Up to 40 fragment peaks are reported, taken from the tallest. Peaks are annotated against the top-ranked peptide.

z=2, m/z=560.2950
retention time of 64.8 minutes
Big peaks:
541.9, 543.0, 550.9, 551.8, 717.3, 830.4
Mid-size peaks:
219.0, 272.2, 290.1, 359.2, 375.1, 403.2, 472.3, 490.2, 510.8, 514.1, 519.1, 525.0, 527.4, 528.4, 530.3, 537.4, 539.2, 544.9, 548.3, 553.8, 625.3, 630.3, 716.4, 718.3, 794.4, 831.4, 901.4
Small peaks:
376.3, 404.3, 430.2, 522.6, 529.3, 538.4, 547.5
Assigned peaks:
b2: 219.0
y2: 272.2
b3: 290.1
y3: 359.2
a4: 375.1
b4: 403.2
b4 13C: 404.3
y4: 472.3
b5: 490.2
parent-18(2+): 550.9
y6: 630.3
y7: 717.3
y7 13C: 718.3
y8: 830.4
y8 13C: 831.4
y9: 901.4
Proposed peptide: M(ox)AAISASLSPR - near certain, 99%
Modified residues: oxidation on M1; Chemical formula: C46H82N14O16S; Theoretical neutral mass: 1118.5754 Da; Mass error: +0.0 ppm; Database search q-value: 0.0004; Residues whose order the peaks leave open: M1-A2, A6-S7, P10-R11

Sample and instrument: enzyme=trypsin. The spectra come from LTQ Orbitrap Velos, and fragmentation was by CID. Low-resolution MS/MS; allow 0.5 m/z on fragment masses.